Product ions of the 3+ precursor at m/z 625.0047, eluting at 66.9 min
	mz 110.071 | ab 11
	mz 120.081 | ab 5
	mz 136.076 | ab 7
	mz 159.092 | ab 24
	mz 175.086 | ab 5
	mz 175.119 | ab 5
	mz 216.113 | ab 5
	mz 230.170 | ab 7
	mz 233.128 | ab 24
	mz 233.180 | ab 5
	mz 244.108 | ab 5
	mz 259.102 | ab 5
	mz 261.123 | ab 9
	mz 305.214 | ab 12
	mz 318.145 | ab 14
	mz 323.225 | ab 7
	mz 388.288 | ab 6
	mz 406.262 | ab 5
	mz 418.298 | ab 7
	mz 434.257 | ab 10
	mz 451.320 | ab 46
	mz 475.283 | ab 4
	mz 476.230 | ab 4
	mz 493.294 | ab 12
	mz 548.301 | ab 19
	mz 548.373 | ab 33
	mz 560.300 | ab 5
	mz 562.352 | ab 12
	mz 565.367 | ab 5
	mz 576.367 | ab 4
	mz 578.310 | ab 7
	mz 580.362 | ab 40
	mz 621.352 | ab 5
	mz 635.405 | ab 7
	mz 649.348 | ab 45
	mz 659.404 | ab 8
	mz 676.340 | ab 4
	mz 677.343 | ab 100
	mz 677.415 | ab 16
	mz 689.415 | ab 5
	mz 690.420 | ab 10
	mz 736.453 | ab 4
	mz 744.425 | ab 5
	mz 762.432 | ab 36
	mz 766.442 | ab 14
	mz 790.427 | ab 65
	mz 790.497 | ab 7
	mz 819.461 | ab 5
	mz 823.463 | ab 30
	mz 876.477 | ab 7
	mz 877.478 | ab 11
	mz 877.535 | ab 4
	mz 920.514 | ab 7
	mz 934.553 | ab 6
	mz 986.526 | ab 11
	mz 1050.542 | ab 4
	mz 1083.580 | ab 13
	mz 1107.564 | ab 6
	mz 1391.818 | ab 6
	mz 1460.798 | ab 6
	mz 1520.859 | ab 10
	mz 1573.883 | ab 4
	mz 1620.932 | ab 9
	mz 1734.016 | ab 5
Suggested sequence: [TMTpro]-ENELPYGWEK[TMTpro]
Match confidence: near certain, 99%
Lower-ranked matches: none close
Intensity explained: 61%
Backbone bonds with an ion: 9 of 9
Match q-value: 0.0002
Source protein: Membrane-associated guanylate kinase, WW and PDZ domain-containing protein 2 (Magi2, O88382)
Observed mass: 1871.992 Da
Assignments:
imm Y	136.08
imm W	159.09
int. GW-CO	216.11
int. PY-CO	233.13
int. GW	244.11
int. PY	261.12
tag ion	305.21
int. PYG	318.15
a1	406.26
b1	434.26
y1	451.32
b2	548.30
y2-H2O	562.35
y2	580.36
a3	649.35
b3	677.34
y3	766.44
b4	790.43
y4	823.46
y5	986.53
b6	1050.54
y6	1083.58
b7	1107.56
Further peaks fit a co-eluting peptide: [TMTpro]-GESAILVENTK[TMTpro]EEVIVR [z=4] - y1 175.12, b3 578.31, y6 744.43, b5 762.43, y9 1391.82, y10 1520.86

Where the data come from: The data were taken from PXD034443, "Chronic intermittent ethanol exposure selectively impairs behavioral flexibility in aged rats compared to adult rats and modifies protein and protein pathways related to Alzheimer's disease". Sample organism: Rattus norvegicus. Sample details: material: hippocampus; time: aged (70 weeks old at start); tmt mix: ethanol gavage and water gavage rats; fraction: 20. enzyme=trypsin. Instrument = Q Exactive HF.